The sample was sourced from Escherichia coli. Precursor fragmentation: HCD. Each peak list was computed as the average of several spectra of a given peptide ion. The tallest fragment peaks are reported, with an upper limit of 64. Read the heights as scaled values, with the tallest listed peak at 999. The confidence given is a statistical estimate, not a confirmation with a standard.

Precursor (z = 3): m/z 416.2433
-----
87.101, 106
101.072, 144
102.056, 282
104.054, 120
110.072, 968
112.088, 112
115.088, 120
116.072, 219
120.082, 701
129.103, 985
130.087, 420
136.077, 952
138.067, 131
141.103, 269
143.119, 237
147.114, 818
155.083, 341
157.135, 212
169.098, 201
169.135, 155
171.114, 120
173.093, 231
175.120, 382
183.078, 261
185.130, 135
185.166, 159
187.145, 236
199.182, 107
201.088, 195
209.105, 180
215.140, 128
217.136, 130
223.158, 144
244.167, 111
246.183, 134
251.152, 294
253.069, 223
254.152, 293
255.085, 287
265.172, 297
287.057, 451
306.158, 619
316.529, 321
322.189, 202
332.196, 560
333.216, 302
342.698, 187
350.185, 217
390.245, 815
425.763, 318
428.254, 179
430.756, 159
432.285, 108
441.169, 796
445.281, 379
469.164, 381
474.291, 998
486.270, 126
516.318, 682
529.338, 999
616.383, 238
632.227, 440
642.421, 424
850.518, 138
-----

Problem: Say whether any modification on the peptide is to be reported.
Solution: No, none to report.

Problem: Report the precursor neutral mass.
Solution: Subtract 1.00728 from the m/z and multiply the result by 3: 1245.708 Da.

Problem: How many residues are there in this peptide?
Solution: 12 residues in total.

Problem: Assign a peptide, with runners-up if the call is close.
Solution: EAVPAHLPVSVK [very high, 99%]

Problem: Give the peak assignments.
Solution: y_1+ at 147.114, y_2+ at 246.183, y_3+ at 333.216, y_4+ at 432.285, y_5+ at 529.338, y_5++ at 265.172, y_6+ at 642.421, y_7++ at 390.245, y_8+ at 850.518, y_8++ at 425.763, y_9++ at 474.291, y_9+++ at 316.529, b_2+ at 201.088, y_1-H2O+ at 129.103, y_1-NH3+ at 130.087, b_2-H2O+ at 183.078, a_1+ at 102.056, a_2+ at 173.093, int PAH at 306.158, int AHL at 322.189, imm. H at 110.072